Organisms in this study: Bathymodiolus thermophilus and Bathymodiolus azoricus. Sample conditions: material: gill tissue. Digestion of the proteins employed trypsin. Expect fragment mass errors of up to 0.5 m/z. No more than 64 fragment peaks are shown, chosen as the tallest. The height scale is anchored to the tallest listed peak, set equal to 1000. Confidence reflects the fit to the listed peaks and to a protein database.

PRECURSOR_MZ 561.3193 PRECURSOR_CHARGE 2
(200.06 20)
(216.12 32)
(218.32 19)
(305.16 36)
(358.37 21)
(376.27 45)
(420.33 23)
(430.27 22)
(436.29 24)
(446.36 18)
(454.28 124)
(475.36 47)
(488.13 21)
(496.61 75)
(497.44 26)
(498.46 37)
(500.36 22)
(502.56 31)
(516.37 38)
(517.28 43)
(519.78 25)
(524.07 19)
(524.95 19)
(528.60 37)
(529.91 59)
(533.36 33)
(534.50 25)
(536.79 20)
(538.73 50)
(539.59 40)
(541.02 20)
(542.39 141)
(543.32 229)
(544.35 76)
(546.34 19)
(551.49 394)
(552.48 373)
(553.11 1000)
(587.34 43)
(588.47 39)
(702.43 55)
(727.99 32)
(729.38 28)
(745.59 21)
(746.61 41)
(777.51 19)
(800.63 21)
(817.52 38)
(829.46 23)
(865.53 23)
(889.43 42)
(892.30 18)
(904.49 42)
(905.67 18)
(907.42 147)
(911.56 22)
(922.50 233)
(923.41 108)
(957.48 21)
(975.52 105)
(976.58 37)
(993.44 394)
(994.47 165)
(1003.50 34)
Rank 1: KAGYNLVASAK [0.99]
Mods: none; Monoisotopic mass: 1120.6241 Da; Precursor mass error: -0.0 ppm; Matched intensity: 28%; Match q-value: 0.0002; Order not shown by the fragments: N5-L6, S9-A10
Annotation: {"y10": 993.44, "y9": 922.50, "y10 13C": 994.47, "y9 13C": 923.41, "b10": 975.52, "y7": 702.43, "y5": 475.36, "y4": 376.27, "b5-17": 517.28, "b5-18": 516.37, "b8": 817.52, "y3": 305.16, "b7-17": 729.38, "y8": 865.53, "b4": 420.33, "b10-18": 957.48}